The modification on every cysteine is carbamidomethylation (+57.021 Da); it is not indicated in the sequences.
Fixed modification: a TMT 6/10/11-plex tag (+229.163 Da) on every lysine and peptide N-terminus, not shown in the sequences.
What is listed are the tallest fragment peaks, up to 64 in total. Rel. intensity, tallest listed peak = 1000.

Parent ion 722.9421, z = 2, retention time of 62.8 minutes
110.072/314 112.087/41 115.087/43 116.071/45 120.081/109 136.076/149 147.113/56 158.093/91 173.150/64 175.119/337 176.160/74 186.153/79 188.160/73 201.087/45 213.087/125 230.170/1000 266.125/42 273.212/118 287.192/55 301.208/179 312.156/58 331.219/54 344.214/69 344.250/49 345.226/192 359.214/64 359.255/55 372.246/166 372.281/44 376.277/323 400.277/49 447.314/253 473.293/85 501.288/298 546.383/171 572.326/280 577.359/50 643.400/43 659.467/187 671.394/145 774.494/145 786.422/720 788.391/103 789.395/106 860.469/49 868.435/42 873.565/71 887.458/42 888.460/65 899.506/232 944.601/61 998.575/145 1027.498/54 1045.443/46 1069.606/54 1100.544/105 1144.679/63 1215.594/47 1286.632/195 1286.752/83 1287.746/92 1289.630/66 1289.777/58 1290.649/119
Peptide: AAEAVDIVAK, probability 99%
Modifications: only the fixed ones; Elemental formula: C59[13C]8H115N13[15N]2O19; Monoisotopic mass: 1443.8703 Da; Mass error: -0.4 ppm; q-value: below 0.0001; Protein: GH09241p (CT19169, Q961R9); Protein positions: 280-289; Precursor neutral mass: 1443.870 Da; Order not shown by the fragments: none
Assigned peaks: 201.087 (int(AE)), 230.170 (intact tag), 273.212 (a1), 301.208 (b1), 344.250 (a2), 372.246 (b2), 376.277 (y1), 447.314 (y2), 473.293 (a3), 501.288 (b3), 546.383 (y3), 572.326 (b4), 643.400 (a5), 659.467 (y4), 671.394 (b5), 774.494 (y5), 786.422 (b6), 873.565 (y6), 899.506 (b7), 944.601 (y7), 998.575 (b8), 1069.606 (b9), 1144.679 (y9)

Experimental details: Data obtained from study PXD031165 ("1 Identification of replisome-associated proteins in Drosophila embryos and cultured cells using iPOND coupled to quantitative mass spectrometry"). This sample is of Drosophila melanogaster origin. Sample conditions: extract: iPOND streptavidin pull-down of EdU-labelled nascent chromatin; multiplexed conditions: EdU pulse and thymidine chase replicates. The peptides come from proteins digested with trypsin. Fragmentation = HCD.